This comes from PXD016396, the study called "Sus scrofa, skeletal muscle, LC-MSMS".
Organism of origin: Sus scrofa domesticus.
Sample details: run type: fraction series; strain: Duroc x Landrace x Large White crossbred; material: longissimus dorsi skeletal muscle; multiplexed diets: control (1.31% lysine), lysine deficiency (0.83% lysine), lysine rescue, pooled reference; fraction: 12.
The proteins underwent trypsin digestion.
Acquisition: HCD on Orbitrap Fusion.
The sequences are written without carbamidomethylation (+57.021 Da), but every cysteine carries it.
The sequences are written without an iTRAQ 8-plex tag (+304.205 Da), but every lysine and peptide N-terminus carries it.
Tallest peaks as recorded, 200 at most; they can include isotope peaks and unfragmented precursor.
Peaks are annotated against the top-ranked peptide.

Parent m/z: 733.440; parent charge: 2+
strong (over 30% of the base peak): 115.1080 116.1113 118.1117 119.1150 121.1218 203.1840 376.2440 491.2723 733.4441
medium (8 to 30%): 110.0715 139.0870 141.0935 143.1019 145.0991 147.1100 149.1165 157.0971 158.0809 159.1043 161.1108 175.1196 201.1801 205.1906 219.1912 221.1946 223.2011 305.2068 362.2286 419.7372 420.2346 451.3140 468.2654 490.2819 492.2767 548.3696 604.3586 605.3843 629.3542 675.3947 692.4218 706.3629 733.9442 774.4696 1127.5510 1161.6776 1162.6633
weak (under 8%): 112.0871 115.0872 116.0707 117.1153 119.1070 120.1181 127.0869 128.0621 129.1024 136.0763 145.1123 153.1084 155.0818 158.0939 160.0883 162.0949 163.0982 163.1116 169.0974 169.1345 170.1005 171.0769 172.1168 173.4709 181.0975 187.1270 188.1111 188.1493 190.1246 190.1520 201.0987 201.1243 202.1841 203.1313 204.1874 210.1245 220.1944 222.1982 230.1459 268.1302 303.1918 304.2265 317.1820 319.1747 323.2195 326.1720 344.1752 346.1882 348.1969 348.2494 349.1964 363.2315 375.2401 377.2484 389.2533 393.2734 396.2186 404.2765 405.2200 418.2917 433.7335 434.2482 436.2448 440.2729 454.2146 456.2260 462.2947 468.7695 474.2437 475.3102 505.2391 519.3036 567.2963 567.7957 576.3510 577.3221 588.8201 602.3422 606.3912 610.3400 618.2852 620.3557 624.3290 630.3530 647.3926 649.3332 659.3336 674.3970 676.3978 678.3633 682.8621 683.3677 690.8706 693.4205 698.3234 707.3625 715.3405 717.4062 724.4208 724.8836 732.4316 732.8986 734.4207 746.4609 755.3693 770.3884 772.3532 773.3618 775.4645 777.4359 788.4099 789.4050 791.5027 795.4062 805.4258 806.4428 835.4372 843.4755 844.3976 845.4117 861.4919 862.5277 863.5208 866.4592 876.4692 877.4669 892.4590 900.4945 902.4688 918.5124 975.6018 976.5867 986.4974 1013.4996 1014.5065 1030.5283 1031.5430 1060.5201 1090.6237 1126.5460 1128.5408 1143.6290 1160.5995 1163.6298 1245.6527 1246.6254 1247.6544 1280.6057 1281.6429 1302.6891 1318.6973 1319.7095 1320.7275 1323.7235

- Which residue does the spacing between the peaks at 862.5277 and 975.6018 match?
  The distance between the peaks is 113.0741, which fits the residue mass of leucine or isoleucine (L/I), 113.0841.

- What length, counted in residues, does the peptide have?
  Length: 9 residues.

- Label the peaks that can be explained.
  y1	451.3140
y2	548.3696
y3	605.3843
y4	692.4218
y5	791.5027
y6	862.5277
y7	975.6018
y8	1090.6237
b1	376.2440
b2	491.2723
b3	604.3586
b4	675.3947
b5	774.4696
b6	861.4919
b7	918.5124
y4-18	674.3970
b6-18	843.4755
b7-18	900.4945
a1	348.2494
a3	576.3510
a5	746.4609
precursor-18^2	724.4208
precursor^2	733.4441
reporter	115.1080
reporter	116.1113
reporter	117.1153
reporter	118.1117
reporter	119.1070
reporter	119.1150
reporter	120.1181
reporter	121.1218
b1 M+1	377.2484
b2 M+1	492.2767
y3 M+1	606.3912
b4 M+1	676.3978
y4 M+1	693.4205
precursor^2 M+1	733.9442

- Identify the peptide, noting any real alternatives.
  ADIAVSGPK
Certainty: 0.99

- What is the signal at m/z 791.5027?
  m/z 791.5027 corresponds to y5, i.e. the last 5 residues (VSGPK), charge 1+.